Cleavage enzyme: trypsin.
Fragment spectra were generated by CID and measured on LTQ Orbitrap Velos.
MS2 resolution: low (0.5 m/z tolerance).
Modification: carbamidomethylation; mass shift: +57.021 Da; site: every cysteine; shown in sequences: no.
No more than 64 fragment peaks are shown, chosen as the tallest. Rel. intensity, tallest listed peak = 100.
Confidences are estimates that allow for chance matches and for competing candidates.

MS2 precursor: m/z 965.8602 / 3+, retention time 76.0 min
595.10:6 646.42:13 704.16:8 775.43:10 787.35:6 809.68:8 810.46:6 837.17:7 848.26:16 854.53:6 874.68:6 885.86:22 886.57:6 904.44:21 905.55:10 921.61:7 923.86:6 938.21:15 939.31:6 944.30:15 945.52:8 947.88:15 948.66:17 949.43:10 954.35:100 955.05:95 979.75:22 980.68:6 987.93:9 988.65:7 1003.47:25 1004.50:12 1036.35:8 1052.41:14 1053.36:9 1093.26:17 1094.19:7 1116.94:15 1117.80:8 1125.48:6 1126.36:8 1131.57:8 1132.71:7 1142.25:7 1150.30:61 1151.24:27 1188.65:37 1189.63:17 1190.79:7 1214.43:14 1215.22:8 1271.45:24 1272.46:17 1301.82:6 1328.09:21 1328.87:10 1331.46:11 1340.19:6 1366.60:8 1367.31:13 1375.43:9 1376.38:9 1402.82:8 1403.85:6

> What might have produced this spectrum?
QLLNKNNIAWQVATLGKVEEGGGGTVAK, probability 0.99

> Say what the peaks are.
1150.30 = y23^2, 1188.65 = y13, 1003.47 = y11, 1271.45 = y25^2, 979.75 = y20^2, 904.44 = y10, 1328.09 = y26^2, 1093.26 = y22^2, 1189.63 = y13 13C, 944.30 = y19^2, 938.21 = b17-H2O^2, 1214.43 = y24^2, 646.42 = y8, 1004.50 = y11 13C, 905.55 = y10 13C, 775.43 = y9, 1375.43 = b27^2 or y27-H2O^2, 1402.82 = y15, 1036.35 = y21^2, 1131.57 = y12, 921.61 = b8-NH3, 1132.71 = y12 13C, 854.53 = b15^2, 1403.85 = y15 13C, 1301.82 = y14

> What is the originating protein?
Probable M18 family aminopeptidase 1 (apeA, P0C925), residues 387 to 414.

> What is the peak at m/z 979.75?
m/z 979.75, ion y20^2, the last 20 residues (AWQVATLGKVEEGGGGTVAK), charge 2+.

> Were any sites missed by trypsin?
2 missed, following K5 and K17.

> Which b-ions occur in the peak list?
b15.